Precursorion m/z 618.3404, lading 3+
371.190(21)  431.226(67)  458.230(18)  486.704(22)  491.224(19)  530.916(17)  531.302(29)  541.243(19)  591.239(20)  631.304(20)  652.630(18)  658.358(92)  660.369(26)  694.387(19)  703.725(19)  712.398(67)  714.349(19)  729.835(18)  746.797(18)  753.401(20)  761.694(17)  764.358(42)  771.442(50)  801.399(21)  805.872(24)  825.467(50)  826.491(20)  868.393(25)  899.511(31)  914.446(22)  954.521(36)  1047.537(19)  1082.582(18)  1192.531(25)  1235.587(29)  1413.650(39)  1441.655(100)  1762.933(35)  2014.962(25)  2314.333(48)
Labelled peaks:
- 658.358: y6+
- 771.442: y7+ +L
- 899.511: y8+ +Q
- 712.398: b6+
- 825.467: b7+ +L
- 954.521: b8+ +E
- 1082.582: b9+ +Q
- 694.387: b6-H2O+
- 371.190: internal LEQ
Ranked matches: {"KQNLDLLEQLQVANAR": 0.90}
Mods: none | Elemental formula: C79H137N25O26 | Monoisotopic mass: 1852.0167 Da | Precursor error: -9.3 ppm | Share of listed intensity explained: 31% | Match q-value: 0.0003 | Protein match: TBC1 domain family member 1 (Tbc1d1, Q60949) | Neutral mass: 1851.999 Da | Order taken from the database: K1-L6, Q11-R16

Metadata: The specimen is from Mus musculus. Sample details: material: sperm from caudal epididymis; time: 8 weeks old; multiplexed genotypes: Tmem232 knockout and wild type. Proteolysis was carried out with trypsin. Data acquired on timsTOF Pro. Fragment peaks have been charge-reduced to 1+ wherever their charge could be determined.